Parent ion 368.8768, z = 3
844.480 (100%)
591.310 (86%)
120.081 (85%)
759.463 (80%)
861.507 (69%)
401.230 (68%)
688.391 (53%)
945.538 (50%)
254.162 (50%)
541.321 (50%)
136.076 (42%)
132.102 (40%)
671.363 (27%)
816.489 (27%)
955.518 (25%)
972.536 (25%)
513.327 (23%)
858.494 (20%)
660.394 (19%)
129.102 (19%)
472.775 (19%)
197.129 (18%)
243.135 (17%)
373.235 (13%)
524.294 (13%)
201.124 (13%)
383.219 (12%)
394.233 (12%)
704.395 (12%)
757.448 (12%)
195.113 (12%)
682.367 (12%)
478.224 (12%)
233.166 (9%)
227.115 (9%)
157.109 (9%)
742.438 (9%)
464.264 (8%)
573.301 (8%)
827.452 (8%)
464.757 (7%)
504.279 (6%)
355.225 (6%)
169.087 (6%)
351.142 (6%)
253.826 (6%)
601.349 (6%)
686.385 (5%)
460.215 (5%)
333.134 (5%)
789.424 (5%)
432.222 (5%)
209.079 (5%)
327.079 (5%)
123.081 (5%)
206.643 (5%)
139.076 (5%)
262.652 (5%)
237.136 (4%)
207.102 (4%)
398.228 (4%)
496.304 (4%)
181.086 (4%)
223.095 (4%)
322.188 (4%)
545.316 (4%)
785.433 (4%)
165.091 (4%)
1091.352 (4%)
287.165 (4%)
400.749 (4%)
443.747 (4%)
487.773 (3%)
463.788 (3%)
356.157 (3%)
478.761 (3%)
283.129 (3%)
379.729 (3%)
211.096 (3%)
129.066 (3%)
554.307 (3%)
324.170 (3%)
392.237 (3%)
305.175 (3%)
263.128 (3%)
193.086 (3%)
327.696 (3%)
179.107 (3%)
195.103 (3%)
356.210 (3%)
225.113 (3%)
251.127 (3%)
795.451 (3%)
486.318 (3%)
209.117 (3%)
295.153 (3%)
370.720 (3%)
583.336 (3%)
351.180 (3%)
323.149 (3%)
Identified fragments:
| m/z | ion |
|---|---|
| 591.310 | y5+ |
| 120.081 | Imm-F |
| 401.230 | b3+ |
| 254.162 | b2+ |
| 132.102 | y1+ |
| 955.518 | b8-H2O+ |
| 373.235 | a3+ |
| 201.124 | y2-H2O+ |
| 383.219 | b3-H2O+ |
| 704.395 | y6+ |
| 757.448 | b6+ |
| 573.301 | y5-H2O+ |
| 504.279 | y4+ |
| 601.349 | b5+ |
| 686.385 | y6-H2O+ |
| 460.215 | internal SRES |
| 237.136 | b2-NH3+ |
| 496.304 | b4-H2O+ |
| 443.747 | b7++ |
| 583.336 | b5-H2O+ |
Match: RPFLSRESL
Probability: 99%
Modifications: none
Theoretical neutral mass: 1103.6087 Da
Backbone bonds with an ion: 7 of 8
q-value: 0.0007
Precursor neutral mass: 1103.609 Da

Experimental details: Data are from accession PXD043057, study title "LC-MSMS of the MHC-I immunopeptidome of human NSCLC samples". Sampled organism(s): Homo sapiens. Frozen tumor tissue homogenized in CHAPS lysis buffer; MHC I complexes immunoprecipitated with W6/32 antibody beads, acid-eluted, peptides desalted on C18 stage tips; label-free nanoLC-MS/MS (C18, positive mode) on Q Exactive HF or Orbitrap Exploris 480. Sample conditions: material: lung tumor tissue; clinical group: non-small cell lung carcinoma; extract: MHC class I immunoprecipitation (W6/32), eluted peptides. Digestion: none; peptides measured without protease treatment.